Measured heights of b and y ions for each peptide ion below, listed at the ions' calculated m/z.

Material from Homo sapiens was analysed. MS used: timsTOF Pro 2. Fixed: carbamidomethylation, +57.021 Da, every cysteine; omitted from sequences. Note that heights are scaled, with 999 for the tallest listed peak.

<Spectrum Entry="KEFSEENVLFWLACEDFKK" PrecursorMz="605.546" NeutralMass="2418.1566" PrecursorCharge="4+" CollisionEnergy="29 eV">
<mz>405.213 413.692 422.276 432.690 449.210 482.225 492.245 505.752 537.303 598.792 621.288 666.346 672.326 728.868 750.330 778.403 826.376 835.424 864.373 897.413 899.945 963.442 964.467 1010.498 1076.526 1196.577 1343.645</mz>
<intensity>300 830 688 928 737 857 672 633 268 568 966 513 797 999 519 557 306 557 961 824 660 470 759 704 317 306 349</intensity>
<label>"b3" "y6^2" "y3" "b7^2" "y7^2" "b8^2" "b4" "y8^2" "y4" "y9^2" "b5" "y5" "y10^2" "y11^2" "b6" "y12^2" "y6" "y13^2" "b7" "y7" "y14^2" "b8" "y15^2" "y8" "b9" "y9" "y10"</label>
</Spectrum>

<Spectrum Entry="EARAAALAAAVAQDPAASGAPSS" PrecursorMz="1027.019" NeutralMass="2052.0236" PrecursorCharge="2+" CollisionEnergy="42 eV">
<mz>290.135 418.193 428.225 505.225 570.299 576.262 647.299 683.383 744.352 754.421 825.458 859.379 896.495 987.438 995.563 1058.475 1066.600 1194.659 1299.618 1309.686 1483.739 1548.813 1635.845 1692.866</mz>
<intensity>666 486 576 999 486 465 76 402 860 416 416 534 576 278 430 319 402 451 375 146 312 146 375 194</intensity>
<label>"y3" "y5" "b4" "y6" "b6" "y7" "y8" "b7" "y9" "b8" "b9" "y10" "b10" "y11" "b11" "y12" "b12" "b13" "y15" "b14" "y17" "b17" "b18" "b19"</label>
</Spectrum>

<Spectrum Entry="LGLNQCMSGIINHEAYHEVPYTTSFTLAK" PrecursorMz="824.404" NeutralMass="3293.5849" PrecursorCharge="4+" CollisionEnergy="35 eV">
<mz>384.219 526.298 564.800 614.335 666.382 686.329 767.430 817.370 819.890 868.477 901.422 904.402 928.957 961.423 1031.541 1034.472 1054.508 1074.507 1084.007 1111.050 1128.594 1227.662 1482.686</mz>
<intensity>460 409 999 921 532 58 363 331 623 460 571 564 441 578 389 370 616 551 564 454 603 474 428</intensity>
<label>"y7^2" "b5" "y10^2" "y11^2" "y6" "b6" "y7" "b7" "b15^2" "y8" "b16^2" "b8" "y16^2" "b9" "y9" "b18^2" "y18^2" "b10" "b19^2" "y19^2" "y10" "y11" "b26^2"</label>
</Spectrum>

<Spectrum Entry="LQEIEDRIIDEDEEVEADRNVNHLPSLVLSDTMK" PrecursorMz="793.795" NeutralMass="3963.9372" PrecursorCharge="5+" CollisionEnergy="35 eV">
<mz>379.201 545.794 581.260 694.344 727.887 793.412 884.447 906.496 993.529 1005.525 1090.581 1119.581 1149.540 1486.715</mz>
<intensity>217 309 282 154 157 999 207 141 173 128 353 301 319 24</intensity>
<label>"y3" "y10^2" "y5" "y6" "y13^2" "y7" "b7" "y8" "y9" "y18^2" "y10" "y20^2" "b19^2" "b25^2"</label>
</Spectrum>

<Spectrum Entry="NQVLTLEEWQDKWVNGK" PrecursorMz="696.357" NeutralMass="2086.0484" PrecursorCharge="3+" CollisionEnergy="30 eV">
<mz>243.109 342.177 455.261 603.325 709.839 731.420 766.381 816.904 846.447 873.446 922.981 970.979 974.505 1160.585 1289.627</mz>
<intensity>389 899 469 603 872 436 396 691 288 999 603 784 302 60 288</intensity>
<label>"b2" "b3" "b4" "y5" "y11^2" "y6" "y12^2" "y13^2" "y7" "y14^2" "y15^2" "b16^2" "y8" "y9" "y10"</label>
</Spectrum>

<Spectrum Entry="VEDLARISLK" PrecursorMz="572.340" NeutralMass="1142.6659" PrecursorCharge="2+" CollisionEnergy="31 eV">
<mz>229.118 260.197 344.145 347.229 457.229 460.313 616.414 684.367 687.451 797.452 800.535 884.484 915.562 997.568 1044.605</mz>
<intensity>154 343 176 185 254 140 201 121 243 170 156 395 999 655 535</intensity>
<label>"b2" "y2" "b3" "y3" "b4" "y4" "y5" "b6" "y6" "b7" "y7" "b8" "y8" "b9" "y9"</label>
</Spectrum>

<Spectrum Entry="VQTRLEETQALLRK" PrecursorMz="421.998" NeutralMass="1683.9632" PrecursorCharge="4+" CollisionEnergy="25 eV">
<mz>243.145 300.713 303.214 364.742 416.298 479.788 529.382 600.419 600.851 678.902 727.410 728.478 729.425 829.525 856.452 957.500 1085.559</mz>
<intensity>472 410 468 389 418 585 802 999 209 460 284 694 284 263 297 88 247</intensity>
<label>"b4^2" "y5^2" "y2" "y6^2" "y3" "y8^2" "y4" "y5" "y10^2" "y11^2" "b6" "y6" "y12^2" "y7" "b7" "b8" "b9"</label>
</Spectrum>

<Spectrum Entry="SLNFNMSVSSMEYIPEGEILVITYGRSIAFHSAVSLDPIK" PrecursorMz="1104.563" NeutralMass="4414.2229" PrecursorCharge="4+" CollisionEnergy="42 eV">
<mz>462.235 576.278 707.318 893.419 929.530 980.451 981.526 1327.566 1406.766 1466.217</mz>
<intensity>979 699 210 709 519 509 869 519 999 90</intensity>
<label>"b4" "b5" "b6" "b8" "y9" "b9" "y18^2" "b12" "y26^2" "b26^2"</label>
</Spectrum>

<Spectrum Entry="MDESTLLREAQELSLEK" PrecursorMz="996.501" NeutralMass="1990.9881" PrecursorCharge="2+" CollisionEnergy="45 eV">
<mz>276.155 389.239 476.271 718.398 846.457 917.494 946.466 1046.536 1146.546 1274.604 1428.806</mz>
<intensity>999 971 555 592 620 574 389 684 287 962 83</intensity>
<label>"y2" "y3" "y4" "y6" "y7" "y8" "b8" "y9" "b10" "b11" "y12"</label>
</Spectrum>

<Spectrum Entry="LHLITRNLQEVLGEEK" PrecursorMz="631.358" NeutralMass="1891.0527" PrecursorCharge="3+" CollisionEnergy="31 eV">
<mz>251.150 276.155 364.234 462.219 477.318 481.301 545.330 575.304 578.366 609.851 657.854 659.385 674.372 708.378 715.928 734.467 744.438 764.920 803.415 808.960 821.462 873.481 889.992 931.473 961.594 1044.557 1089.653 1158.600 1218.695 1317.764</mz>
<intensity>860 377 266 253 257 238 308 368 115 299 417 341 187 386 480 205 320 920 169 172 999 308 426 241 263 235 178 145 127 160</intensity>
<label>"b2" "y2" "b3" "y4" "b4" "b8^2" "b9^2" "y5" "b5" "b10^2" "y11^2" "b11^2" "y6" "y12^2" "b12^2" "b6" "b13^2" "y13^2" "y7" "b14^2" "y14^2" "b15^2" "y15^2" "y8" "b8" "y9" "b9" "y10" "b10" "b11"</label>
</Spectrum>

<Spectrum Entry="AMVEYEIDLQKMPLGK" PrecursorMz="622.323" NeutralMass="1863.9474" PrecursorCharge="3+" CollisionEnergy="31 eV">
<mz>414.271 515.292 545.312 571.834 636.355 717.887 782.408 801.465 831.417 831.942 914.549 1029.576 1271.703</mz>
<intensity>426 623 270 472 646 660 999 270 541 513 243 124 50</intensity>
<label>"y4" "y9^2" "y5" "y10^2" "y11^2" "y12^2" "y13^2" "y7" "b14^2" "y14^2" "y8" "y9" "y11"</label>
</Spectrum>

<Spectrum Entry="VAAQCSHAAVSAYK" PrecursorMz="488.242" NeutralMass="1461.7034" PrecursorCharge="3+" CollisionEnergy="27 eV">
<mz>310.176 381.213 530.239 567.314 611.288 638.351 646.806 682.325 709.388 846.447 933.479 1093.510</mz>
<intensity>372 606 627 276 482 358 386 999 606 413 613 365</intensity>
<label>"y2" "y3" "b5" "y5" "y11^2" "y6" "y12^2" "y13^2" "y7" "y8" "y9" "y10"</label>
</Spectrum>

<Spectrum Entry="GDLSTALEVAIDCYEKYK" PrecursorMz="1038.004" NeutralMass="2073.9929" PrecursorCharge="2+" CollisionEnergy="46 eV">
<mz>310.176 373.172 438.271 474.219 545.257 567.314 658.341 787.383 886.452 890.408 957.489 1005.435 1118.519 1189.556 1288.624 1417.667 1530.751</mz>
<intensity>619 343 701 626 619 492 753 425 805 701 634 261 574 261 529 999 373</intensity>
<label>"y2" "b4" "y3" "b5" "b6" "y4" "b7" "b8" "b9" "y6" "b10" "y7" "y8" "y9" "y10" "y11" "y12"</label>
</Spectrum>

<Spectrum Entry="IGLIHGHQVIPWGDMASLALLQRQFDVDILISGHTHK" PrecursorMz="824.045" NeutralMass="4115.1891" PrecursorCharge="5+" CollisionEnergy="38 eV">
<mz>261.643 284.197 390.212 397.281 428.743 446.754 478.277 522.278 534.340 534.819 560.809 579.300 583.346 610.343 666.332 676.385 728.420 762.410 779.416 856.479 892.500 906.964 947.500 955.547 963.506 999.025 1004.042 1005.584 1055.567 1060.584 1068.631 1096.103 1120.611 1152.645 1196.161 1297.200 1351.763 1383.224 1408.785 1524.790 1556.313</mz>
<intensity>754 429 754 341 999 582 574 377 333 754 124 393 855 381 614 461 317 405 365 297 389 269 538 654 445 405 570 140 281 345 241 297 349 421 253 365 209 36 317 177 96</intensity>
<label>"y4^2" "b3" "y7^2" "b4" "b8^2" "y8^2" "b9^2" "y4" "b5" "b10^2" "y10^2" "y5" "b11^2" "y11^2" "y6" "b12^2" "b7" "b14^2" "y7" "b8" "y8" "b17^2" "y16^2" "b9" "b18^2" "b19^2" "y17^2" "y9" "b20^2" "y18^2" "b10" "y19^2" "y10" "y20^2" "y21^2" "y23^2" "b12" "y25^2" "b13" "y27^2" "b28^2"</label>
</Spectrum>